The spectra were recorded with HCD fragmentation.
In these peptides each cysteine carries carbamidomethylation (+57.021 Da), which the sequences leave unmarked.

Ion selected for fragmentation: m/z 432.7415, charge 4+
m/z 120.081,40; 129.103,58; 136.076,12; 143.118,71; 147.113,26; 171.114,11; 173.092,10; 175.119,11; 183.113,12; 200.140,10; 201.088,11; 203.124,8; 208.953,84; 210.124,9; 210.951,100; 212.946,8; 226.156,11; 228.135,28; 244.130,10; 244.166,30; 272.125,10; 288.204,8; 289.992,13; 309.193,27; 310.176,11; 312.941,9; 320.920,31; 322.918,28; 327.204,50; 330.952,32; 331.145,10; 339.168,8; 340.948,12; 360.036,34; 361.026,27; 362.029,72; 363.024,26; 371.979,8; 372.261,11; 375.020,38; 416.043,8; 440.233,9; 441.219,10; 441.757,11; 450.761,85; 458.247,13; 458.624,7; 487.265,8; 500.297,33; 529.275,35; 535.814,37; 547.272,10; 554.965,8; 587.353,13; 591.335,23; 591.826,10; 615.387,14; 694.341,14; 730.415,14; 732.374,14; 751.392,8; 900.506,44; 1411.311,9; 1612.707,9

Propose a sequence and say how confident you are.
QVVMAEAVGIDKDKPK - 99%

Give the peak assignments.
129.103 y1-H2O, 147.113 y1, 200.140 a2, 210.124 b2-H2O, 226.156 y2-H2O, 228.135 b2, 244.166 y2, 272.125 int. AEA, 309.193 b3-H2O, 310.176 b3-NH3, 327.204 b3, 372.261 y3, 440.233 b4-H2O, 441.219 b4-NH3, 441.757 y8-H2O++, 450.761 y8++, 458.247 b4, 500.297 y9++, 529.275 b5, 535.814 y10++, 591.335 y11-H2O++, 591.826 y11-NH3++, 615.387 y5, 730.415 y6, 900.506 y8